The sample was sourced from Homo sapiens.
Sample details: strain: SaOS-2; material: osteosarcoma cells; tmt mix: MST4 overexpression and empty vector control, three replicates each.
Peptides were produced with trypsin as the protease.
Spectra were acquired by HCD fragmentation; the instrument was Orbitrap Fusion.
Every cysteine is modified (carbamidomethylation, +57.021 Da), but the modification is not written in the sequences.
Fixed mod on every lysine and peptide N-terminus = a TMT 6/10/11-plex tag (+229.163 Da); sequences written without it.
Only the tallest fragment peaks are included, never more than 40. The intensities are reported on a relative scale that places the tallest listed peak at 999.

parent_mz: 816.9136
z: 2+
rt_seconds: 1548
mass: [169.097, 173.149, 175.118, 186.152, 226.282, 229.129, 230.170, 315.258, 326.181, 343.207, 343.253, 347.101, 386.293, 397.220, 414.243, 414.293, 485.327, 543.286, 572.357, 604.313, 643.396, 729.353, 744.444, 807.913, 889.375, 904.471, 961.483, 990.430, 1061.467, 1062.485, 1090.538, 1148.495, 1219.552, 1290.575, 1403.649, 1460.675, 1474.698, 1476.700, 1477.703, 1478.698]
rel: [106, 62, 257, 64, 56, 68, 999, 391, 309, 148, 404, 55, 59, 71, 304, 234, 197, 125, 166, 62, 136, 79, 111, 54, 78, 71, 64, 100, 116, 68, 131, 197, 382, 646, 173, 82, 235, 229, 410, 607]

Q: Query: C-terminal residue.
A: Residue: arginine (R).

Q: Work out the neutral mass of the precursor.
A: The calculation (m/z − 1.00728) × 2 returns 1631.813 Da.

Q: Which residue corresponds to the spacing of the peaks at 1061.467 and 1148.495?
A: For a gap of 87.028, the match is serine (S), with residue mass 87.032.

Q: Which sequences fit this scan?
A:
  IAASATCGEEAPAR | 0.99

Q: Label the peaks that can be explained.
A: 169.097 int(AP); 175.118 y1; 229.129 y2-NH3; 230.170 whole tag; 315.258 a1; 326.181 y3-NH3; 343.207 y3; 343.253 b1; 347.101 int(CGE); 386.293 a2; 397.220 y4-NH3; 414.243 y4; 414.293 b2; 485.327 b3; 543.286 y5; 572.357 b4; 643.396 b5; 729.353 y7; 744.444 b6; 807.913 prec-H2O++; 889.375 y8; 904.471 b7; 961.483 b8; 990.430 y9; 1061.467 y10; 1090.538 b9; 1148.495 y11; 1290.575 y13